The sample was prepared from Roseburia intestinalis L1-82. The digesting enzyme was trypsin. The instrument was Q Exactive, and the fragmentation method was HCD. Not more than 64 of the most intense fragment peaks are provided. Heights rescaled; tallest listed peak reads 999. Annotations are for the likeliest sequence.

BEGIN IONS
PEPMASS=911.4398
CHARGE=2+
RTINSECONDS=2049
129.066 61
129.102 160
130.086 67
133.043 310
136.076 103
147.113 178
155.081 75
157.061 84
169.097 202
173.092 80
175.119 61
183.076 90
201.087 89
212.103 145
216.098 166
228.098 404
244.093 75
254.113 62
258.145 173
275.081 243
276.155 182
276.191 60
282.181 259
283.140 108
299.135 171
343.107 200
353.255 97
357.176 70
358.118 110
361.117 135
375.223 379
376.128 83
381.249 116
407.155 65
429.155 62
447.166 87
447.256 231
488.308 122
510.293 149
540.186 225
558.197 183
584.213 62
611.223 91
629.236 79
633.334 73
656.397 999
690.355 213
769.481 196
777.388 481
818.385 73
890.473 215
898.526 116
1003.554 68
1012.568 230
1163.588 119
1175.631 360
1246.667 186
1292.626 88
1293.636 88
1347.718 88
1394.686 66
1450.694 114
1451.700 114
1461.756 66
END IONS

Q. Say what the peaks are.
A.
- y1-H2O, 129.102
- y1-NH3, 130.086
- immonium C(cam), 133.043
- immonium Y, 136.076
- y1, 147.113
- int. PA, 169.097
- a2, 173.092
- b2-H2O, 183.076
- b2, 201.087
- int. NT, 216.098
- int. NE, 244.093
- y2-H2O, 258.145
- int. C(+57.02)N, 275.081
- y2, 276.155
- int. LPA, 282.181
- b3-H2O, 343.107
- int. NEL, 357.176
- int. C(+57.02)NT-H2O, 358.118
- b3, 361.117
- y3, 375.223
- int. C(+57.02)NT, 376.128
- int. PAIV, 381.249
- int. YNE, 407.155
- int. AC(+57.02)NT, 447.166
- y4, 488.308
- int. PAIVE, 510.293
- b5-H2O, 558.197
- b6-H2O, 629.236
- y6, 656.397
- y7, 769.481
- y8, 898.526
- y9, 1012.568
- y10, 1175.631
- y11, 1246.667
- y12, 1347.718
- y13, 1461.756

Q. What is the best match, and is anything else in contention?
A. EAC(+57.02)NTAYNELPAIVEK
ID confidence: secure

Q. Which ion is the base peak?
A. You are looking at y6 at m/z 656.397, which corresponds to the last 6 residues (PAIVEK), charge 1+.

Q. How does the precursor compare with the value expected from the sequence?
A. A theoretical m/z of 911.4380 puts the error at +2.0 ppm.

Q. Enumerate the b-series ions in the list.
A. b2 and b3.